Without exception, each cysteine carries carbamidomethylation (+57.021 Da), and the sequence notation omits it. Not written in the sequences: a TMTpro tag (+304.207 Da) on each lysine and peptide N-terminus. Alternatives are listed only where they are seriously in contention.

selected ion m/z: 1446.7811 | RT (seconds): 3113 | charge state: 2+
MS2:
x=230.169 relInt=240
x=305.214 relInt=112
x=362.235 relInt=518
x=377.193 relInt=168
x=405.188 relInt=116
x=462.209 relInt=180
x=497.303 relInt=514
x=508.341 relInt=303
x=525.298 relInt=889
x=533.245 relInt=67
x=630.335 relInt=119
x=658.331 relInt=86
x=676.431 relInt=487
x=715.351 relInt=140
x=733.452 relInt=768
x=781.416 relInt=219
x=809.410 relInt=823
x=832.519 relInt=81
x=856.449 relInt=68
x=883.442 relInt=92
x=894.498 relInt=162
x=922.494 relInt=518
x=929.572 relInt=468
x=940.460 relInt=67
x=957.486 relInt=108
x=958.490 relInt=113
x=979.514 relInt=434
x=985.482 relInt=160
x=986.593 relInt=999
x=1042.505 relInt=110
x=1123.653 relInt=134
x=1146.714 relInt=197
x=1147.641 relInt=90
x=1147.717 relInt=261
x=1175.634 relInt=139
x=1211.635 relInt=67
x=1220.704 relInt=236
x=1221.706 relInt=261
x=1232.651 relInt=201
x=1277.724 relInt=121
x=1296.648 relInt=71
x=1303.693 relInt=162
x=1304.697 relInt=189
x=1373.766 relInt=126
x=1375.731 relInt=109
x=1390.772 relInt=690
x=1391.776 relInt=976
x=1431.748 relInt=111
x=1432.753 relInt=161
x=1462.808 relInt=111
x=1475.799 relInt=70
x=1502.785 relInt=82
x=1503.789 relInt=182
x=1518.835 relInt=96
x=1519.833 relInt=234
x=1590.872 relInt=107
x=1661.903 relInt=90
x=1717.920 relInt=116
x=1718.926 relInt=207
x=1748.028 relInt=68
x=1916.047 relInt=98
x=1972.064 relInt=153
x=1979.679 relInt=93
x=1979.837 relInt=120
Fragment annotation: y(2) +GK = 508.34, y(4) +PA = 676.43, y(5) +G = 733.45, y(6) +V = 832.52, y(7) +P = 929.57, y(8) +G = 986.59, y(9) +H = 1123.65, y(10) +P = 1220.70, y(11) +G = 1277.72, y(12) +P(+15.99) = 1390.77, y(14) +GA = 1518.84, y(17) +GAA = 1717.92, b(1) +G = 362.24, b(2) +Y = 525.30, b(5) +P(+15.99)GN = 809.41, b(6) +I = 922.49, b(7) +G = 979.51, b(9) +PV = 1175.63, b(10) +G = 1232.65, b(11) +A = 1303.69, b(13) +AG = 1431.75, b(14) +A = 1502.79, a(2) = 497.30, a(5) = 781.42, a(6) = 894.50, a(9) = 1147.64, int P(+15.99)GPH = 405.19, int P(+15.99)GPHG = 462.21, tag ion = 305.21, y(10)+i = 1221.71, b(11)+i = 1304.70, y(12)+i = 1391.78, b(13)+i = 1432.75, y(17)+i = 1718.93
Top candidate: GYP(+15.99)GNIGPVGAAGAP(+15.99)GPHGPVGPAGK - 70%
Measured neutral mass: 2891.548 Da

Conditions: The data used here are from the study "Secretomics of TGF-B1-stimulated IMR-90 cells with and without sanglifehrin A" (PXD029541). Origin (species): Homo sapiens. The study asks whether the natural product sanglifehrin A, which targets the collagen chaperone cyclophilin B, reduces collagen secretion by activated myofibroblasts. The secreted proteins of TGF-beta1-stimulated IMR-90 lung fibroblasts, with and without sanglifehrin A, were profiled by TMT-labelled quantitative proteomics. Each run holds a fraction of one multiplexed pool. Conditioned medium (secretome) of IMR-90 fibroblasts; trypsin digestion, TMT labelling, pooling and fractionation; LC-MS/MS on an Orbitrap Fusion Lumos. Sample conditions: strain: IMR-90; material: lung fibroblast culture supernatant (secretome); method: TMT multiplexed, Orbitrap Fusion Lumos; extract: tryptic peptides. The protease here was trypsin.